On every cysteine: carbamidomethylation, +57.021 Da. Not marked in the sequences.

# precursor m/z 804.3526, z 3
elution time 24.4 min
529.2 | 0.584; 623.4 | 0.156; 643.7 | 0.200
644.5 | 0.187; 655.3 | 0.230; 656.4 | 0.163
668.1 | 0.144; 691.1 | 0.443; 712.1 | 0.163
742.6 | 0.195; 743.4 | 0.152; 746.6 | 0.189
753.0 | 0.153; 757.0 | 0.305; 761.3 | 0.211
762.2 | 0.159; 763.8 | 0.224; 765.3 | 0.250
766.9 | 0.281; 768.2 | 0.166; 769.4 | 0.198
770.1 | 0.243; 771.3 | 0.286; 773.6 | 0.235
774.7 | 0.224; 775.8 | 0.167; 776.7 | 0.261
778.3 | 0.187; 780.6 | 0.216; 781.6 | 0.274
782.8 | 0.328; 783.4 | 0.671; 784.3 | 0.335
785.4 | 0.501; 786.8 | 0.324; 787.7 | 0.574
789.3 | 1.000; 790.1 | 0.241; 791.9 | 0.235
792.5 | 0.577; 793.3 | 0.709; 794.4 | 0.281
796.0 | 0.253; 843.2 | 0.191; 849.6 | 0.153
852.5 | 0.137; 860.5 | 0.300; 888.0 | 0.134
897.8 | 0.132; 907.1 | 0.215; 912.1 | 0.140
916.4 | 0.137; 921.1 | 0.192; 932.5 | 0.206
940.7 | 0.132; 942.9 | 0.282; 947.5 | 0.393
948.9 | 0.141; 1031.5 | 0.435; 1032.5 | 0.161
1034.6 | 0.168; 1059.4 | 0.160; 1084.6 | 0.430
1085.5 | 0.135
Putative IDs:
* RQNQQSSSDSGSS[Formyl]SSSEDERPK (0.25)
* RQNQQSSSDSGS[Formyl]SSSSEDERPK (0.25)
* RQNQQSSSDS[Formyl]GSSSSSEDERPK (0.25)
* RQNQQSSSDSGSSS[Formyl]SSEDERPK (0.10)
Species: Homo sapiens; Precursor neutral mass: 2410.036 Da
Peaks accounted for, taking the likeliest candidate:
529.2 | 0.584 <y4>; 623.4 | 0.156 <?>; 643.7 | 0.200 <?>
644.5 | 0.187 <y5>; 655.3 | 0.230 <b5>; 656.4 | 0.163 <?>
668.1 | 0.144 <?>; 691.1 | 0.443 <y13^2>; 712.1 | 0.163 <?>
742.6 | 0.195 <?>; 743.4 | 0.152 <?>; 746.6 | 0.189 <?>
753.0 | 0.153 <?>; 757.0 | 0.305 <?>; 761.3 | 0.211 <?>
762.2 | 0.159 <?>; 763.8 | 0.224 <?>; 765.3 | 0.250 <?>
766.9 | 0.281 <?>; 768.2 | 0.166 <?>; 769.4 | 0.198 <?>
770.1 | 0.243 <?>; 771.3 | 0.286 <?>; 773.6 | 0.235 <?>
774.7 | 0.224 <?>; 775.8 | 0.167 <?>; 776.7 | 0.261 <b15^2>
778.3 | 0.187 <?>; 780.6 | 0.216 <?>; 781.6 | 0.274 <?>
782.8 | 0.328 <?>; 783.4 | 0.671 <?>; 784.3 | 0.335 <?>
785.4 | 0.501 <?>; 786.8 | 0.324 <?>; 787.7 | 0.574 <?>
789.3 | 1.000 <?>; 790.1 | 0.241 <?>; 791.9 | 0.235 <y15^2>
792.5 | 0.577 <?>; 793.3 | 0.709 <?>; 794.4 | 0.281 <?>
796.0 | 0.253 <?>; 843.2 | 0.191 <?>; 849.6 | 0.153 <?>
852.5 | 0.137 <?>; 860.5 | 0.300 <y7>; 888.0 | 0.134 <?>
897.8 | 0.132 <?>; 907.1 | 0.215 <?>; 912.1 | 0.140 <?>
916.4 | 0.137 <b8>; 921.1 | 0.192 <?>; 932.5 | 0.206 <?>
940.7 | 0.132 <?>; 942.9 | 0.282 <y18^2>; 947.5 | 0.393 <y8>
948.9 | 0.141 <?>; 1031.5 | 0.435 <b9>; 1032.5 | 0.161 <b9+i>
1034.6 | 0.168 <y9>; 1059.4 | 0.160 <?>; 1084.6 | 0.430 <b20^2>
1085.5 | 0.135 <?>

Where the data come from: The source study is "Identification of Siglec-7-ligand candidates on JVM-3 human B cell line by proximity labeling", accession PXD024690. Source organism: Homo sapiens. Siglec-7-Fc/anti-FLAG-HRP proximity biotin-tyramide labeling of JVM-3 cells; streptavidin pull-down, short SDS-PAGE, in-gel trypsin digestion; LC-MS/MS on Orbitrap Elite. Conditions of this sample: strain: JVM-3; material: cells; treatment: Siglec-7-Fc bait; extract: streptavidin pull-down of proximity-biotinylated proteins. Protein digestion was performed with trypsin. Note that the data were acquired on LTQ Orbitrap Elite with CID fragmentation. Low-resolution MS/MS; allow 0.5 m/z on fragment masses.